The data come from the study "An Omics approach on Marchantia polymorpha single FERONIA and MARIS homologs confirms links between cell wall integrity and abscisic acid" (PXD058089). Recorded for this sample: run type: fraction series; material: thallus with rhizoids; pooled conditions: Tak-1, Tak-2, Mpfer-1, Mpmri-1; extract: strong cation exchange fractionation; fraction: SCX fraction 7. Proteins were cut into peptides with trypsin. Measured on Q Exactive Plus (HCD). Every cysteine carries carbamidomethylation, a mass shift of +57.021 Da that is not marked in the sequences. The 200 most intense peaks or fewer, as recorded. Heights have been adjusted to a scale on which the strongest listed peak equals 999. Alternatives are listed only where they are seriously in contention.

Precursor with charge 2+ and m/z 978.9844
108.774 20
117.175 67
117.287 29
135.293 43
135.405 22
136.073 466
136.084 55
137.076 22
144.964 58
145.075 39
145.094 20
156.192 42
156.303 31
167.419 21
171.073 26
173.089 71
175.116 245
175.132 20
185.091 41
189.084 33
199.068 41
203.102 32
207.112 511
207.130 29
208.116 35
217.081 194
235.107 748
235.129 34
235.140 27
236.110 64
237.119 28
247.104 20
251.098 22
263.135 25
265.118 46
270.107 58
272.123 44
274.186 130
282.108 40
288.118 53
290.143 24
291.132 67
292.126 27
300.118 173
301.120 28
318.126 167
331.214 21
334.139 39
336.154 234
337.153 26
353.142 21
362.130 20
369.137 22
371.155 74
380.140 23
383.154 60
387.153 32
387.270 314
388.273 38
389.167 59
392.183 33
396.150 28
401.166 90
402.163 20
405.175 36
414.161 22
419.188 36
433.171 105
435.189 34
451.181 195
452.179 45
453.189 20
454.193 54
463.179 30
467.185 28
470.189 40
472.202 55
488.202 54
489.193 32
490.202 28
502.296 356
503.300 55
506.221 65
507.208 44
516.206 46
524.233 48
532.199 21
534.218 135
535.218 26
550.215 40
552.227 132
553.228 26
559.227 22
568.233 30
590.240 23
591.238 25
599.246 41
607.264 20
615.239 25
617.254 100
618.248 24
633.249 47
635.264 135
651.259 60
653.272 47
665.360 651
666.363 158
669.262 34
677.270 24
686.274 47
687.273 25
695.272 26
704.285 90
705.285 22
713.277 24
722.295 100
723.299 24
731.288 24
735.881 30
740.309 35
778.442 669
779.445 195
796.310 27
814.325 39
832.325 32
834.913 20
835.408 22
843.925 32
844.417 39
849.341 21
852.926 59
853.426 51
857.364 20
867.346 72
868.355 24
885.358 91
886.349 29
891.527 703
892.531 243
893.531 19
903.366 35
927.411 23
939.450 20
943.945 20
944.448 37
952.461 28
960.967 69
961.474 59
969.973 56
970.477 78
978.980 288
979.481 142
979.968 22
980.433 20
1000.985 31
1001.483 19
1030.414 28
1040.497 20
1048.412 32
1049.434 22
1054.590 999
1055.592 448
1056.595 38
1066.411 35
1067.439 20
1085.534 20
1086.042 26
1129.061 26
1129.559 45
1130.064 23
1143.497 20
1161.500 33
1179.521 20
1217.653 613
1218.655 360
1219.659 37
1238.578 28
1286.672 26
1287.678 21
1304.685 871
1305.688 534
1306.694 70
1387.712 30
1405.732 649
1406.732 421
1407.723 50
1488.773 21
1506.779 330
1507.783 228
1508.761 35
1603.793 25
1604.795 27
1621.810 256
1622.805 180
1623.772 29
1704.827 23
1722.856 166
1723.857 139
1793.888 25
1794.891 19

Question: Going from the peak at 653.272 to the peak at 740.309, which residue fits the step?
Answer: For a gap of 87.037, the match is serine (S), with residue mass 87.032.

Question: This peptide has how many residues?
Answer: 16 amino acid residues.

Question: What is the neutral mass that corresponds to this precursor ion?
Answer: In daltons, 1955.954, from (m/z − 1.00728) × 2.

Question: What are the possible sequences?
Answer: YATDTTSYYLLYDIVR
Certainty: very high

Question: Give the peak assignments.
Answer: y1+ (175.116), y2+ (274.186), y3+ (387.270), y4+ (502.296), y5+ (665.360), y6+ (778.442), y7+ (891.527), y8+ (1054.590), y9+ (1217.653), y10+ (1304.685), y11+ (1405.732), y12+ (1506.779), y13+ (1621.810), y14+ (1722.856), y15+ (1793.888), b2+ (235.107), b3+ (336.154), b4+ (451.181), b5+ (552.227), b6+ (653.272), b7+ (740.309), b8+ (903.366), b10+ (1179.521), y10-H2O+ (1286.672), y11-H2O+ (1387.712), y12-H2O+ (1488.773), y13-H2O+ (1603.793), y14-H2O++ (852.926), b4-H2O+ (433.171), b5-H2O+ (534.218), b6-H2O+ (635.264), b7-H2O+ (722.295), b8-H2O+ (885.358), b10-H2O+ (1161.500), a2+ (207.112), a5+ (524.233), p-H2O++ (969.973), p++ (978.980), TT-H2O internal (185.091), TT internal (203.102), TD internal (217.081), ATD-H2O internal (270.107), ATD internal (288.118), TDT-H2O internal (300.118), TDT internal (318.126), ATDT internal (389.167), LYD internal (392.183), imm(Y) (136.073), imm(Y) isotope (137.076), a2+ isotope (208.116), b2+ isotope (236.110), TDT-H2O internal isotope (301.120), y3+ isotope (388.273), y4+ isotope (503.300), b5-H2O+ isotope (535.218), b5+ isotope (553.228), y5+ isotope (666.363), b7-H2O+ isotope (723.299), y6+ isotope (779.445), y14-H2O++ isotope (853.426), y7+ isotope (892.531), y7+ 2nd isotope (893.531), p-H2O++ isotope (970.477), p++ isotope (979.481), y8+ isotope (1055.592), y8+ 2nd isotope (1056.595), y9+ isotope (1218.655), y9+ 2nd isotope (1219.659), y10-H2O+ isotope (1287.678), y10+ isotope (1305.688), y10+ 2nd isotope (1306.694), y11+ isotope (1406.732), y12+ isotope (1507.783), y13-H2O+ isotope (1604.795), y13+ isotope (1622.805), y14+ isotope (1723.857), y15+ isotope (1794.891)

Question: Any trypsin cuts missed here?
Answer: There are none.

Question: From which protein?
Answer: Glycolipid transfer protein domain-containing protein (AXG93_4332s1210, A0A176W3L3), residues 103 to 118.

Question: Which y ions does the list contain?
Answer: y1, y2, y3, y4, y5, y6, y7, y8, y9, y10, y11, y12, y13, y14 and y15.